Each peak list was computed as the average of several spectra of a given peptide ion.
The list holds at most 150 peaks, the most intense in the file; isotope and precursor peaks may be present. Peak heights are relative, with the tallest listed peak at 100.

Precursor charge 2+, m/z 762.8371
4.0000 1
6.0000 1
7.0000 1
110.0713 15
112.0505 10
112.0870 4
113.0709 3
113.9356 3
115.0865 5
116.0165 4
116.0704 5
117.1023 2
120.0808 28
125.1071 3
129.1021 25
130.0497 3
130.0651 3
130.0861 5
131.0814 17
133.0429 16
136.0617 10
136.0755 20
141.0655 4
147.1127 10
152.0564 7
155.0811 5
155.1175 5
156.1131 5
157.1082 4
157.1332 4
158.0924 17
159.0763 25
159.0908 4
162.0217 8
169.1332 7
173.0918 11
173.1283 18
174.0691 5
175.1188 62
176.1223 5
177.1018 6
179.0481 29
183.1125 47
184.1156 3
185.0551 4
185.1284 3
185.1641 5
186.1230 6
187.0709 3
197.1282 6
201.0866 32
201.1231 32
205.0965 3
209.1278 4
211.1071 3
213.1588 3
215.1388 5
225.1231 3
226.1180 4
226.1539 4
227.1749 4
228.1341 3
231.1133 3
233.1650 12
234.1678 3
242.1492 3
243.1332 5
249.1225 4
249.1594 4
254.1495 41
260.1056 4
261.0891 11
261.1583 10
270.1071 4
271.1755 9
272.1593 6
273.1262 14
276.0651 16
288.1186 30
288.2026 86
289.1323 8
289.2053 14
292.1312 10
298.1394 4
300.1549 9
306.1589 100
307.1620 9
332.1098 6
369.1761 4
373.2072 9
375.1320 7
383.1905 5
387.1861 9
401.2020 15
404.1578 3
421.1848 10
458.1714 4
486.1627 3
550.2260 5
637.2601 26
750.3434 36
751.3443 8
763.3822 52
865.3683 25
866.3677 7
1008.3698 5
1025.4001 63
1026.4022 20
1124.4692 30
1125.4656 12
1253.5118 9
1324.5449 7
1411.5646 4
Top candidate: LSAEVC[+57.0215]DLSEDMR 99%
PTMs: carbamidomethylation on C6; Theoretical neutral mass: 1523.6596 Da; Cleavages seen: 11 of 12; Organism: Escherichia coli; Order not shown by the fragments: L1-S2
Interpreted peaks: Imm-R-NH3 = 112.0870 | int(SA-CO) = 131.0814 | Imm-C(cam) = 133.0429 | int(SA-H2O) = 141.0655 | y1-H2O = 157.1082 | y1-NH3 = 158.0924 | int(SA) = 159.0763 | int(AE-CO) = 173.0918 | a2 = 173.1283 | y1 = 175.1188 | y1 isotope = 176.1223 | b2-H2O = 183.1125 | b2-H2O isotope = 184.1156 | int(AE) = 201.0866 | b2 = 201.1231 | b3-H2O = 254.1495 | int(VC[+57.0215]) = 260.1056 | int(SAE-H2O) = 270.1071 | b3 = 272.1593 | int(C[+57.0215]D) = 276.0651 | int(SAE) = 288.1186 | y2-NH3 = 289.1323 | int(AEV) = 300.1549 | y2 = 306.1589 | y2 isotope = 307.1620 | int(SED) = 332.1098 | a4 = 373.2072 | int(VC[+57.0215]D) = 375.1320 | b4-H2O = 383.1905 | int(SAEV) = 387.1861 | b4 = 401.2020 | y3-NH3 = 404.1578 | y3 = 421.1848 | y4 = 550.2260 | y5 = 637.2601 | y6 = 750.3434 | y6 isotope = 751.3443 | y7 = 865.3683 | y7 isotope = 866.3677 | y8-NH3 = 1008.3698 | y8 = 1025.4001 | y8 isotope = 1026.4022 | y9 = 1124.4692 | y9 isotope = 1125.4656 | y10 = 1253.5118 | y11 = 1324.5449

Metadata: The sample originates from Escherichia coli. Fragmentation technique: HCD.